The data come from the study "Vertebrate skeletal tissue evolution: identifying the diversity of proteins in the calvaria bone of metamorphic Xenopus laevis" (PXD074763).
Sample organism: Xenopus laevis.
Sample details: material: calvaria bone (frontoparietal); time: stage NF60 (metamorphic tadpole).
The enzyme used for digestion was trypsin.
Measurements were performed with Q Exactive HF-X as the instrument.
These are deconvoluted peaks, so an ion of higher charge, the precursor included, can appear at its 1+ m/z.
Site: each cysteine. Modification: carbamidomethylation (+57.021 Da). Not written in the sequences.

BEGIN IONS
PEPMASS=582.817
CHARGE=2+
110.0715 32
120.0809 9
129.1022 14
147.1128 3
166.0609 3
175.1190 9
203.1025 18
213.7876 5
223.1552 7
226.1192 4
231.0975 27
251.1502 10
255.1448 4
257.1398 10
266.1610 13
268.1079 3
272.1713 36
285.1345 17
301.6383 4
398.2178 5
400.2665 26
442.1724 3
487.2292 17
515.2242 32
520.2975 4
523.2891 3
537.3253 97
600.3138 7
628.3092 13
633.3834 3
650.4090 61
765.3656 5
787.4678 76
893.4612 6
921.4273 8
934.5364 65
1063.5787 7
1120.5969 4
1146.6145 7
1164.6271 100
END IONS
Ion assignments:
175.1190  y1 +R
272.1713  y2 +P
400.2665  y3 +K
537.3253  y4 +H
650.4090  y5 +I
787.4678  y6 +H
934.5364  y7 +F
1063.5787  y8 +E
231.0975  b2 +TE
515.2242  b4 +FH
628.3092  b5 +I
765.3656  b6 +H
893.4612  b7 +K
255.1448  y2-NH3
520.2975  y4-NH3
633.3834  y5-NH3
523.2891  y8-H2O++
203.1025  a2
487.2292  a4
600.3138  a5
1164.6271  prec
223.1552  HI-CO internal
251.1502  HI internal
257.1398  FH-CO internal
266.1610  HK internal
285.1345  FH internal
398.2178  FHI internal
110.0715  H immonium
120.0809  F immonium
What it could be:
1. TEFHIHKPR (confidence 99%)
Mods: none
Chemical formula: C53H81N17O13
Theoretical neutral mass: 1163.6200 Da
Matched intensity: 93%
Bond coverage: 8 of 8
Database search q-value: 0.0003
Species: Xenopus laevis
Precursor neutral mass: 1163.619 Da
Order not fixed by the main ion series: none